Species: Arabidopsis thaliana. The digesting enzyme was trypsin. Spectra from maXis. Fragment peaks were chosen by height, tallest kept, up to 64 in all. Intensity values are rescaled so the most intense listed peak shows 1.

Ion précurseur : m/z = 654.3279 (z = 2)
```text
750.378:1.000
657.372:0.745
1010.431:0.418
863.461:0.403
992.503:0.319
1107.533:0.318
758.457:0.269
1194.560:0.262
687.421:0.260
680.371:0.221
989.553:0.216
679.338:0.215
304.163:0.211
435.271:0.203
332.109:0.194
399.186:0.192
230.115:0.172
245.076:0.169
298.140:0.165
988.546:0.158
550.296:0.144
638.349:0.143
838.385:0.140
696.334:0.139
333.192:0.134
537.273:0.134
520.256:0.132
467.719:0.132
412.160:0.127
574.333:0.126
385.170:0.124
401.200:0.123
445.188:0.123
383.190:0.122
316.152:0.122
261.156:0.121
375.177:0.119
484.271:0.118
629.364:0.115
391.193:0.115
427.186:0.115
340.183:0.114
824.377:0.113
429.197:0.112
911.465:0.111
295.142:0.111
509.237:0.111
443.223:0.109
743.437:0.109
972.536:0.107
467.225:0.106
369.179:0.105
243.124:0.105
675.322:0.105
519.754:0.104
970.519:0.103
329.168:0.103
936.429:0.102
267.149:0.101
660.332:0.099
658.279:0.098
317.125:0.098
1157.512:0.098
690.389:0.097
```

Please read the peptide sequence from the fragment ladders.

A neutral mass of 1306.641 Da follows from the precursor at m/z 654.3279 with charge 2+.

y ladder, read from the C-terminal end, beginning with water plus a proton (19.018):
y? 435.271: +416.253 = a stretch of undetermined residues
y? 550.296: +115.025 = D
y? 679.338: +129.042 = E
y? 750.378: +71.040 = A
y? 863.461: +113.083 = L/I
y? 992.503: +129.042 = E
y? 1107.533: +115.030 = D
y? 1194.560: +87.027 = S
Whole peptide (MH+) minus the last y ion: 113.09 = L/I

Take a proton (1.007) as the start and read the b series from the N-terminus:
b? 316.152: +315.145 = a stretch of undetermined residues
b? 445.188: +129.036 = E

Result: LSDELAED<gap 416.253>, incomplete where a mass is shown. I and L are not distinguished.

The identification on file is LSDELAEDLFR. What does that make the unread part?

416.253 = LFR (calculated 416.254)
Whole peptide: calculated 1306.640 Da, measured 1306.641.

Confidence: secure, 99%
Assigned peaks: y6 (750.38) | y7 (863.46) | y8 (992.50) | y9 (1107.53) | y10 (1194.56) | y5 (679.34) | y3 (435.27) | SDE internal (332.11) | b3-H2O (298.14) | y4 (550.30) | b4 (445.19) | b3 (316.15) | b4-H2O (427.19) | DELA internal (429.20)